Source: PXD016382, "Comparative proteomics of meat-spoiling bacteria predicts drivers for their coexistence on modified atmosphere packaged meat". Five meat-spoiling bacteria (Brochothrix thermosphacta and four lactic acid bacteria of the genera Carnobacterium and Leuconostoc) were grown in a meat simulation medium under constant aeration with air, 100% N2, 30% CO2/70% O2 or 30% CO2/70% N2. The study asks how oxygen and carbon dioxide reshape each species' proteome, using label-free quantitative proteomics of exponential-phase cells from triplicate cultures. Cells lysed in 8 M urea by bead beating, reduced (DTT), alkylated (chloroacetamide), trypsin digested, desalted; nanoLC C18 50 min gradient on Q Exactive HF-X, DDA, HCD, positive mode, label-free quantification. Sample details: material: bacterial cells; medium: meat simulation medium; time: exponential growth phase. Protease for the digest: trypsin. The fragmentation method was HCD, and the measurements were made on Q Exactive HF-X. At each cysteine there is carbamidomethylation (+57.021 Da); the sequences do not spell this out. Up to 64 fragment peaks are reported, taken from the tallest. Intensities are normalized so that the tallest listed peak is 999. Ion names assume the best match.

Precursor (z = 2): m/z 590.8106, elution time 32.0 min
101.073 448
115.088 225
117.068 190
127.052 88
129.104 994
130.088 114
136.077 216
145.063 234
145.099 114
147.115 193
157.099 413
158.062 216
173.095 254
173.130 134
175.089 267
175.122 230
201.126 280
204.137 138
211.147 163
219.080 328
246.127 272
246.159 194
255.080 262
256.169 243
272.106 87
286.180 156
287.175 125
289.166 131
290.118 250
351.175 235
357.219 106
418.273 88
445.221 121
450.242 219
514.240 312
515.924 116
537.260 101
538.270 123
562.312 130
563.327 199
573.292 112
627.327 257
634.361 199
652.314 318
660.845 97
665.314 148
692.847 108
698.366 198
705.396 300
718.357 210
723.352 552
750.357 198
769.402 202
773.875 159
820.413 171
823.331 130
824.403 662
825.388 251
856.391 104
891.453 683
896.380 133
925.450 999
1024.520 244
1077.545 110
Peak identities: [(925.450, "y8"), (129.104, "a2"), (824.403, "y7"), (723.352, "y6"), (157.099, "b2"), (652.314, "y5"), (1024.520, "y9"), (256.169, "b3"), (175.122, "y1"), (136.077, "Imm-Y"), (246.159, "y2"), (538.270, "y4"), (357.219, "b4")]
Peptide: GVVTTANYEAR - very high
Modifications: none
Chemical formula: C50H81N15O18
Mass error: +15.4 ppm
Matched intensity: 35%
Cleavages seen: 8 of 10
Stretches of unproven order: G1-V2, Y8-E9